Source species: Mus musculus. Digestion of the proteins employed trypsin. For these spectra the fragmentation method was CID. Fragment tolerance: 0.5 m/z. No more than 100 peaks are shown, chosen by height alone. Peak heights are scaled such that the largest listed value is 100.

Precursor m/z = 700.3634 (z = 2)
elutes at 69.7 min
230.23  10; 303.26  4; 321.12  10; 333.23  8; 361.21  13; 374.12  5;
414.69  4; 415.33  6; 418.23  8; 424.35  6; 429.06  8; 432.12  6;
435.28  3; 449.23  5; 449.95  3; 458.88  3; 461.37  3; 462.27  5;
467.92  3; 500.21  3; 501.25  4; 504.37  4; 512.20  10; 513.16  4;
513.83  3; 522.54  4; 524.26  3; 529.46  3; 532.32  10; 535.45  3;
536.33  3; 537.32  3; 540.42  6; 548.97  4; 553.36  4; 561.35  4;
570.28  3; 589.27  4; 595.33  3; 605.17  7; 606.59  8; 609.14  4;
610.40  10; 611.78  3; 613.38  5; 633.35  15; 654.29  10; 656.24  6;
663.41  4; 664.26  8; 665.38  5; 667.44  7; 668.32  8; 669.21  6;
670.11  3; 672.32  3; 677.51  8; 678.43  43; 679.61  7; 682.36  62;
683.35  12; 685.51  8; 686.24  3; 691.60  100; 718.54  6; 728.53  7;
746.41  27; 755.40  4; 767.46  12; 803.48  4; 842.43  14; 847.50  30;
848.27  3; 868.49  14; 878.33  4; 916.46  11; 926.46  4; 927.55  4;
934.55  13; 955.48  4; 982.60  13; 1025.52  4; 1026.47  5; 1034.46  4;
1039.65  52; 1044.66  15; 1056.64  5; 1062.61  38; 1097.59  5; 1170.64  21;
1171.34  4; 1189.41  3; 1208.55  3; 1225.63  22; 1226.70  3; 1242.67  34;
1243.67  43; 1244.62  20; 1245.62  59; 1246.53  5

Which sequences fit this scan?
#1 (tmt)-MGNTLTSQYR (99%)

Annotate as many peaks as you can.
321.12 -> y2-17, 333.23 -> a1, 361.21 -> b1, 418.23 -> b2, 449.23 -> y3-17, 504.37 -> a3, 532.32 -> b3, 536.33 -> y4-17, 553.36 -> y4, 633.35 -> b4, 654.29 -> y5, 691.60 -> precursor-18^2, 728.53 -> b5-18, 746.41 -> b5, 767.46 -> y6, 847.50 -> b6, 868.49 -> y7, 916.46 -> b7-18, 934.55 -> b7, 982.60 -> y8, 1039.65 -> y9, 1044.66 -> b8-18, 1062.61 -> b8, 1208.55 -> b9-17, 1225.63 -> b9, 1226.70 -> b9 M+1

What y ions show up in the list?
y4, y5, y6, y7, y8 and y9.

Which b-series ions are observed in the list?
b1, b2, b3, b4, b5, b6, b7, b8 and b9.

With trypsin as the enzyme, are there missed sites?
Zero.

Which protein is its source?
Embigin (Emb, P21995), residues 122 to 131.